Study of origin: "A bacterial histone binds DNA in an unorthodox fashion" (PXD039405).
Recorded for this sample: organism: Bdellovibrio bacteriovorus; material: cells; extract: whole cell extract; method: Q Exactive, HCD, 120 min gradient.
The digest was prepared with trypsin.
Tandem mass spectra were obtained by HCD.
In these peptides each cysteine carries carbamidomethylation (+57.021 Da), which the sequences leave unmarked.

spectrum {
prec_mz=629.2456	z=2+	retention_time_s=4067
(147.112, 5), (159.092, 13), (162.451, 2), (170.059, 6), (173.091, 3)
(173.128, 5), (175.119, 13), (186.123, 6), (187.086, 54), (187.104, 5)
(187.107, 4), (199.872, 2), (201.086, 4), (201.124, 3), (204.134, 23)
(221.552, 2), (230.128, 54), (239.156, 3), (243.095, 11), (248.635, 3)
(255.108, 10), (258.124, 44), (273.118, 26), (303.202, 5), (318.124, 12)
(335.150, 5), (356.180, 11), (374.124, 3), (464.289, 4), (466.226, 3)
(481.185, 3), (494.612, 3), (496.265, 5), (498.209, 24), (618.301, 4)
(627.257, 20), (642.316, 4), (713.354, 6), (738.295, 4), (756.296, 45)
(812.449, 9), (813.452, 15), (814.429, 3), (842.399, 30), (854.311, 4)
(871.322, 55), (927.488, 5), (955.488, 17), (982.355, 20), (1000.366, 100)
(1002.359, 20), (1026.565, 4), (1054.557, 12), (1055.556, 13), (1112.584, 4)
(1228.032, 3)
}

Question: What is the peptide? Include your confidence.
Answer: AWEDEEYCR
How sure: very strong, 99%

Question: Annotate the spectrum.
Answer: Imm-W 159.092; y1 175.119; a2 230.128; b2 258.124; y2-NH3 318.124; y2 335.150; y3-NH3 481.185; y3 498.209; y4 627.257; y5-H2O 738.295; y5 756.296; y6 871.322; y7-H2O 982.355; y7 1000.366

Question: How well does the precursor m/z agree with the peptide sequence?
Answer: That is an error of -0.1 ppm, since the calculated m/z is 629.2457.

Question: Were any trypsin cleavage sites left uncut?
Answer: None were missed.